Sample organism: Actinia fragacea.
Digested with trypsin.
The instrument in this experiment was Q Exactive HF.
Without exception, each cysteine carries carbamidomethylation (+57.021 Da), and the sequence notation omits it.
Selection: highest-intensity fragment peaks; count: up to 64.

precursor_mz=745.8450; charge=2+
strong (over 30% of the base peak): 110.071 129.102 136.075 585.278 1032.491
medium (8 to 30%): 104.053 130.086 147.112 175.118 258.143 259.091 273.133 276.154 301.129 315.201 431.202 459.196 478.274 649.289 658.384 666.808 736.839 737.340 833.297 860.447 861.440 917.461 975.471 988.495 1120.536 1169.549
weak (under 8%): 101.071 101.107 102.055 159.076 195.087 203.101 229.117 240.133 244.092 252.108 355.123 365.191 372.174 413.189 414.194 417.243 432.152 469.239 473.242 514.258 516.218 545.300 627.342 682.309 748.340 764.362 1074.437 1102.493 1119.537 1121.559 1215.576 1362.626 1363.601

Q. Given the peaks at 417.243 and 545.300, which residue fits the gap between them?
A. The difference is 128.057, which corresponds to glutamine (Q), residue mass 128.059.

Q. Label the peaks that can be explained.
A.
101.071 imm. Q
102.055 imm. E
110.071 imm. H
136.075 imm. Y
159.076 b2
175.118 y1
195.087 HG internal
229.117 DL internal
273.133 YH-CO internal
301.129 YH internal
417.243 y3
431.202 a4
459.196 b4
516.218 b5
545.300 y4
585.278 y10^2
658.384 y5
666.808 y11^2
736.839 p-H2O^2
737.340 p-H2O^2 13C
833.297 b8
860.447 y7
975.471 y8
1032.491 y9
1074.437 b10
1169.549 y10

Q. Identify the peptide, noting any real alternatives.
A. GTYHGDSDLQLER
Probability: 99%
Close rivals: none found

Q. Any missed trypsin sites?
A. No.

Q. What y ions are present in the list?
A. y1, y3, y4, y5, y7, y8, y9, y10 and y11.

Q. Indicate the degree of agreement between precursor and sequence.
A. The mass error is -2.9 ppm, as the calculated m/z is 745.8471.

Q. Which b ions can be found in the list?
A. b2, b4, b5, b8 and b10.